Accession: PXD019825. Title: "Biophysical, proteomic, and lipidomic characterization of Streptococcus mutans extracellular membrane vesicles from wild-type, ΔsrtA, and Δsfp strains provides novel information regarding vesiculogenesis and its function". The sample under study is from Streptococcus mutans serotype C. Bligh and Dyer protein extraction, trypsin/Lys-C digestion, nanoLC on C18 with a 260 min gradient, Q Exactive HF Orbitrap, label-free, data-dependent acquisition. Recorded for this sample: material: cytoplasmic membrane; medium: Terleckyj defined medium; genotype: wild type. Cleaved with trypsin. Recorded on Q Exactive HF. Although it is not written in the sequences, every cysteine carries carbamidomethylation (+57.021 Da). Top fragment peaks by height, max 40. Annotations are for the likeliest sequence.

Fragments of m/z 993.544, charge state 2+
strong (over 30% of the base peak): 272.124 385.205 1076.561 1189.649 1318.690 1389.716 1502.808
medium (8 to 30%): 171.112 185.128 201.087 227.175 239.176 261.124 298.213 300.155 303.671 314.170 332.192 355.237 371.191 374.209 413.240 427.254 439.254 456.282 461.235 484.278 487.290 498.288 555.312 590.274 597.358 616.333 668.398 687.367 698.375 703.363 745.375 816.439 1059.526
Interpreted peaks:
332.192	y(3) +NAK
461.235	y(4) +E
590.274	y(5) +E
703.363	y(6) +L
816.439	y(7) +I
1076.561	y(9) +PY
1189.649	y(10) +L
1318.690	y(11) +E
1389.716	y(12) +A
1502.808	y(13) +L
171.112	b(2) +VA
300.155	b(3) +E
371.191	b(4) +A
484.278	b(5) +L
597.358	b(6) +L
668.398	b(7) +A
1059.526	y(9)-17
456.282	a(5)
185.128	internal-AL
201.087	internal-AE
227.175	internal-LL
261.124	internal-PY
272.124	internal-AEA
298.213	internal-ALL
314.170	internal-EAL
374.209	internal-LPY
385.205	internal-AEAL
427.254	internal-EALL
487.290	internal-LPYI
616.333	internal-PYILE
745.375	internal-PYILEE
Ranked matches: {"VAEALLAELPYILEENAK": "secure"}
Share of listed intensity explained: 86% | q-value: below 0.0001 | From protein: Gamma-glutamyl phosphate reductase (proA, Q8DVM9) | Location: 33-50 | Precursor neutral mass: 1985.073 Da